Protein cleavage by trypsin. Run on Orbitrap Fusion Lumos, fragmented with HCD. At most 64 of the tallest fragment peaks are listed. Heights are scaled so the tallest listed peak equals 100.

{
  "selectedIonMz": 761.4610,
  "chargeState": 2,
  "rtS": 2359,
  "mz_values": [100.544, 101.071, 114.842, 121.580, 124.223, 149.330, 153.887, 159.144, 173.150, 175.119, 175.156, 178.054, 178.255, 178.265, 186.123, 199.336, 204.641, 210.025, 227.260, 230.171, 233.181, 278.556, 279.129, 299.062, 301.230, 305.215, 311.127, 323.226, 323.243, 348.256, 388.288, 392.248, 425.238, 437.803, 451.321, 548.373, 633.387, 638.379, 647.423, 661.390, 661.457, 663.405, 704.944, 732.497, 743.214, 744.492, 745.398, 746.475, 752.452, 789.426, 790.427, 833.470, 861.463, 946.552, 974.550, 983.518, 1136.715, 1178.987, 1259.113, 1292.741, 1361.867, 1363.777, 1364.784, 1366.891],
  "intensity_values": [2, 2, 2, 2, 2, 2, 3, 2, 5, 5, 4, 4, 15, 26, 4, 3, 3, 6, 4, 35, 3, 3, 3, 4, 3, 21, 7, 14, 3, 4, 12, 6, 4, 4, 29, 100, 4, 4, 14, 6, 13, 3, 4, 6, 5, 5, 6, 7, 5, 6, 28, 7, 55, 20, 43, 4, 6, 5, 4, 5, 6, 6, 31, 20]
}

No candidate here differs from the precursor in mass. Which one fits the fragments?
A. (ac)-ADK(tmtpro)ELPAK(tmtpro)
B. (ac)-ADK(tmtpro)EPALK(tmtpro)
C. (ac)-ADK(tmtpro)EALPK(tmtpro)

Selected: C, (ac)-ADK(tmtpro)EALPK(tmtpro). The b and y ions that match come to 6 for A, 6 for B and 10 for C.

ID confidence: 99%
Assignments:
305.22: whole tag
451.32: y1
548.37: y2
633.39: a3
647.42: y6^2+
661.39: b3
661.46: y3
704.94: y7^2+
732.50: y4
746.48: int(K(tmtpro)EAL)
752.45: precursor-H2O^2+
790.43: b4
833.47: a5
861.46: b5
946.55: a6
974.55: b6